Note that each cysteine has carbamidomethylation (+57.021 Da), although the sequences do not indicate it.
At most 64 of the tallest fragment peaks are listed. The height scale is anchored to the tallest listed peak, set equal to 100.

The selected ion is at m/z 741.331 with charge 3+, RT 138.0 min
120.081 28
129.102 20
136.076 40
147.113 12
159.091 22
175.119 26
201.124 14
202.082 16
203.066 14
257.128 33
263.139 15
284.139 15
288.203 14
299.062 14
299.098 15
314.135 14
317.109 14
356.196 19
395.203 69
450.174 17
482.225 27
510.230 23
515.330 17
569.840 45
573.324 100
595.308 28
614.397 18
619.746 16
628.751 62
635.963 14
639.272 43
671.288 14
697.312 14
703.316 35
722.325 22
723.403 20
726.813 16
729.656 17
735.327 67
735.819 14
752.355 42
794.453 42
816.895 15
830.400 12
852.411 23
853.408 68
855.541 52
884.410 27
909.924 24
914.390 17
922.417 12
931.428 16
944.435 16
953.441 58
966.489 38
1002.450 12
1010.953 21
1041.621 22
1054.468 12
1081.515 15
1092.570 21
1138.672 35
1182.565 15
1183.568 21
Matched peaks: none
Proposed peptide: none found
Observed mass: 2220.971 Da

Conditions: The sample was obtained from Homo sapiens. Proteins were proteolysed with trypsin. Run on Orbitrap Fusion Lumos, fragmented with HCD.